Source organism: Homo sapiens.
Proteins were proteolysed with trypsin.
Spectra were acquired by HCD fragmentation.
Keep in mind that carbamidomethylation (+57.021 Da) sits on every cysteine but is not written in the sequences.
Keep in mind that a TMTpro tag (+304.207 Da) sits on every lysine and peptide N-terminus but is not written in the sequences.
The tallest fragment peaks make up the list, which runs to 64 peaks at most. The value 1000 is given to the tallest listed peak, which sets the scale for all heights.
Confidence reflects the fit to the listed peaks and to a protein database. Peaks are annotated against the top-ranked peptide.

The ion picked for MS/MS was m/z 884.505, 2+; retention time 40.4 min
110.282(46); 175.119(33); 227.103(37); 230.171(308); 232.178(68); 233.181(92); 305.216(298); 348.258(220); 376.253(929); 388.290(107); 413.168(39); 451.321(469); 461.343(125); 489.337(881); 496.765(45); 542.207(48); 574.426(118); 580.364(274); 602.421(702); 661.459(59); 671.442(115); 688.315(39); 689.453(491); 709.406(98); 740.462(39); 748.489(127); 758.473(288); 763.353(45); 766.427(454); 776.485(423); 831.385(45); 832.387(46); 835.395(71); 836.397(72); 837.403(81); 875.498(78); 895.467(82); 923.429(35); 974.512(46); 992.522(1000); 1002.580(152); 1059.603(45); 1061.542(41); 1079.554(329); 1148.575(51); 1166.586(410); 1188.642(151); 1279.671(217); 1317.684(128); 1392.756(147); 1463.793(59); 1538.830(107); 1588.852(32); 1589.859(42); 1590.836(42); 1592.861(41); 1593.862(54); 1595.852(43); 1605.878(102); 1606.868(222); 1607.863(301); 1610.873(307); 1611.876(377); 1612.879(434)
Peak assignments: y1 at 451.32; y2 at 580.36; y3 at 709.41; y4 at 766.43; y5 at 895.47; y6 at 992.52; y6++ at 496.77; y7 at 1079.55; y8 at 1166.59; y9 at 1279.67; y10 at 1392.76; b1 at 376.25; b2 at 489.34; b3 at 602.42; b4 at 689.45; b5 at 776.49; b7 at 1002.58; b8 at 1059.60; b9 at 1188.64; b10 at 1317.68; y6-H2O at 974.51; y7-H2O at 1061.54; y8-H2O at 1148.58; b4-H2O at 671.44; b5-H2O at 758.47; a1 at 348.26; a2 at 461.34; a3 at 574.43; a4 at 661.46; a5 at 748.49; prec-H2O++ at 875.50; PE internal at 227.10; PEGE internal at 413.17; PEGEE internal at 542.21; whole tag at 305.22
Best match: ALLSSPEGEEK
Probability correct: 99%
Elemental formula: C65[13C]14H132N14[15N]4O26
Theoretical neutral mass: 1766.9911 Da
Share of listed intensity explained: 73%
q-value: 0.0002
Organism: Homo sapiens
Precursor neutral mass: 1766.995 Da